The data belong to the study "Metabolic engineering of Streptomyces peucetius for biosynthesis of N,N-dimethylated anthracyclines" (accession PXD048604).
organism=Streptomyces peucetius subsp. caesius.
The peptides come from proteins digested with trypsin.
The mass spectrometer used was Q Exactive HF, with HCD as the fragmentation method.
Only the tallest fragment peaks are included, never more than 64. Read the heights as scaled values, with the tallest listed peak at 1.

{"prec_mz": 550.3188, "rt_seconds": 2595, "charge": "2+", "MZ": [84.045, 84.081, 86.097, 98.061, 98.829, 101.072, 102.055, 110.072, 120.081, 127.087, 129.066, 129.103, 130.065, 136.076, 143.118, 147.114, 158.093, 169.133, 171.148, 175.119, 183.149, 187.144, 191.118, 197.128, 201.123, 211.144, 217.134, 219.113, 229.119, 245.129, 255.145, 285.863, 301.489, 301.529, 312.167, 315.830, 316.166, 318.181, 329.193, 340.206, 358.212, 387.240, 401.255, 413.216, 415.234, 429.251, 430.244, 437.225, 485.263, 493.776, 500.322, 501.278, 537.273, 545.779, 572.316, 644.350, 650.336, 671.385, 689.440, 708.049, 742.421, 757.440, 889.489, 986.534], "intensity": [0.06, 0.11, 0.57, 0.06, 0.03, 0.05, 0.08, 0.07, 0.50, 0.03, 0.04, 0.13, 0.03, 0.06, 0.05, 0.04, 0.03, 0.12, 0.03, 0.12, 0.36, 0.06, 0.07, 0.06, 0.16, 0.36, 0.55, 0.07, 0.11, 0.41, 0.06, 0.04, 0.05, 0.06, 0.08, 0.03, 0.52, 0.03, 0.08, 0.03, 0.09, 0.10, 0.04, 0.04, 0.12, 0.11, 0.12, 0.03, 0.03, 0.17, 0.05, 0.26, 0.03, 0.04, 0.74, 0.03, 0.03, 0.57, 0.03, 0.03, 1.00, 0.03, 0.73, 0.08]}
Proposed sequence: LPFAVAATGPR
Reliability: 99%
Molecular formula: C51H82N14O13; Calculated mass: 1098.6186 Da; Precursor mass error: +4.1 ppm; Explained intensity: 80%; Backbone bonds with an ion: 9 of 10; Taxon: Streptomyces peucetius; Residues whose order the peaks leave open: G9-P10
Marked peaks: {"imm L/I": 86.097, "imm F": 120.081, "y1-NH3": 158.093, "y1": 175.119, "a2": 183.149, "internal FA-CO": 191.118, "b2": 211.144, "internal PF-CO": 217.134, "internal FA": 219.113, "internal PF": 245.129, "y2-NH3": 255.145, "y3-NH3": 312.167, "internal PFA": 316.166, "internal FAV": 318.181, "y3": 329.193, "b3-H2O": 340.206, "b3": 358.212, "a4": 401.255, "y4-NH3": 413.216, "internal PFAV": 415.234, "b4": 429.251, "y4": 430.244, "y10-NH3²⁺": 485.263, "y10²⁺": 493.776, "y5": 501.278, "y6": 572.316, "y7": 671.385, "y8": 742.421, "y9": 889.489, "y10": 986.534}